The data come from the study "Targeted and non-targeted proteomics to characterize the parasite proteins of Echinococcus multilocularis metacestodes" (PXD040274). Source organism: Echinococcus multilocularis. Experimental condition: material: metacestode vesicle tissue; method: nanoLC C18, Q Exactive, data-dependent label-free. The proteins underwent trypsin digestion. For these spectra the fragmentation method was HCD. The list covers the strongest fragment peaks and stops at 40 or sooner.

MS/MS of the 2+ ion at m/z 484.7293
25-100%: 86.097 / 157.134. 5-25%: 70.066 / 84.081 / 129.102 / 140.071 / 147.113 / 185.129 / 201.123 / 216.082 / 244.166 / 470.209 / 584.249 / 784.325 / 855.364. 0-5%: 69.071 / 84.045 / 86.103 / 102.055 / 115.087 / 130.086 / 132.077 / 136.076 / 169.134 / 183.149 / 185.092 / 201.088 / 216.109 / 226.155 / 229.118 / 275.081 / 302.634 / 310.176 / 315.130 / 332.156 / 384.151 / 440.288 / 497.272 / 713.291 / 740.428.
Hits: {"IAAENC(+57.02)YK": "secure"}
PTMs: carbamidomethylation on C6 | Chemical formula: C41H65N11O14S | Calculated monoisotopic mass: 967.4433 Da | Error: +0.8 ppm | Share of listed intensity explained: 69% | Cleavages seen: 7 of 7 | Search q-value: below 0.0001 | Species: Echinococcus multilocularis | Residues the ladder does not order: none
Annotated peaks:
mz,ion
86.097,imm(L/I)
157.134,a2
185.129,b2
129.102,y1-H2O
784.325,y6
84.081,imm(K-NH3)
855.364,y7
584.249,y4
470.209,y3
147.113,y1
136.076,imm(Y)
713.291,y5
275.081,internal-NC(+57.02)
310.176,y2
102.055,imm(E)
315.130,internal-AEN
201.088,internal-AE
130.086,y1-NH3
84.045,imm(E-H2O)
384.151,y6-NH3(2+)